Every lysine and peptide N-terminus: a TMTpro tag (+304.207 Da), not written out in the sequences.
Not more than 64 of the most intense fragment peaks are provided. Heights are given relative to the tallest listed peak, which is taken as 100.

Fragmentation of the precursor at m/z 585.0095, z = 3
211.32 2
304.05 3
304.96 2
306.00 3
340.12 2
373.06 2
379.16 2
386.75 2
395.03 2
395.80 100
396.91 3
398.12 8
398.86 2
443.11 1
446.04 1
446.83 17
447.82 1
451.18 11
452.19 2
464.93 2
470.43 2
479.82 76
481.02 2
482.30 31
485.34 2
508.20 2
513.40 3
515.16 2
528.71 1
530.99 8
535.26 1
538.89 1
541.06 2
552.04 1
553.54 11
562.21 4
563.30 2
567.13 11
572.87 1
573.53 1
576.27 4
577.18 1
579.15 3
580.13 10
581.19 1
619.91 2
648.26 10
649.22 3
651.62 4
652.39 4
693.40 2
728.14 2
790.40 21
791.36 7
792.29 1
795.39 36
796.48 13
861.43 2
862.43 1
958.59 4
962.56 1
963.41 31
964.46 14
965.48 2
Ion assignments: 395.80 (y4^2+) | 398.12 (b5^2+) | 446.83 (b6^2+) | 451.18 (y1) | 452.19 (y1 isotope) | 479.82 (y6^2+) | 482.30 (b7^2+) | 553.54 (y7^2+) | 562.21 (y2-H2O) | 648.26 (b4) | 649.22 (b4 isotope) | 790.40 (y4) | 791.36 (y4 isotope) | 795.39 (b5) | 796.48 (b5 isotope) | 958.59 (y6) | 963.41 (b7) | 964.46 (b7 isotope)
Proposed peptides:
- NSAAFPAPIEK	confident
PTMs: only the fixed ones | Mass error: -0.0 ppm | Share of listed intensity explained: 78% | Bond coverage: 5 of 10 | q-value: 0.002 | Observed mass: 1752.007 Da | Order not shown by the fragments: N1-A4, P8-E10

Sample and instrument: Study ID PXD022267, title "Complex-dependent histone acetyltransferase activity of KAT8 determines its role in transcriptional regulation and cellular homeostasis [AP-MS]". Origin (species): Homo sapiens. Recorded for this sample: strain: THP-1; material: cells, anti-FLAG immunoprecipitate; treatment: anti-FLAG pull-down; mixed bait: parental, FLAG-KANSL2, FLAG-KANSL3, FLAG-KAT8. Cleavage enzyme: trypsin. Acquisition details: instrument Orbitrap Fusion Lumos, fragmentation CID. Fragments were measured at unit resolution, so match them within 0.5 m/z.